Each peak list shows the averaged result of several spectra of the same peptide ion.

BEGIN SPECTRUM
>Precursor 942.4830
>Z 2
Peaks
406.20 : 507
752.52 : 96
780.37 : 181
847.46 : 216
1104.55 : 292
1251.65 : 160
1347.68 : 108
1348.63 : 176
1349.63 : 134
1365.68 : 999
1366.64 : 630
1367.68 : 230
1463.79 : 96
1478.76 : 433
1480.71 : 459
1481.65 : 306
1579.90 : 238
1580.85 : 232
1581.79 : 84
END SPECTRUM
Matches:
1. (itraq8)-VDNFGTVNLVDAC(cam)R	90%
PTMs: an iTRAQ 8-plex tag on the N-terminus and carbamidomethylation on C13
Monoisotopic mass: 1882.9514 Da
Explained intensity: 84%
Source protein: Uncharacterized protein At2g34460, chloroplastic (At2g34460, Q8H124)
Location: 136-149
Organism: Arabidopsis thaliana
Order not fixed by the main ion series: G5-V7, N8-D11, A12-R14
Peak assignments:
406.20 → y3
847.46 → y7
1104.55 → y10
1251.65 → y11
1365.68 → y12
1480.71 → y13
780.37 → b4
1478.76 → b11
1347.68 → y12-H2O
1348.63 → y12-NH3
752.52 → a4
1349.63 → y12-NH3 13C
1366.64 → y12 13C
1481.65 → y13 13C

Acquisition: Organism: Arabidopsis thaliana. Fragmentation method: CID. Low-resolution MS/MS; allow 0.5 m/z on fragment masses.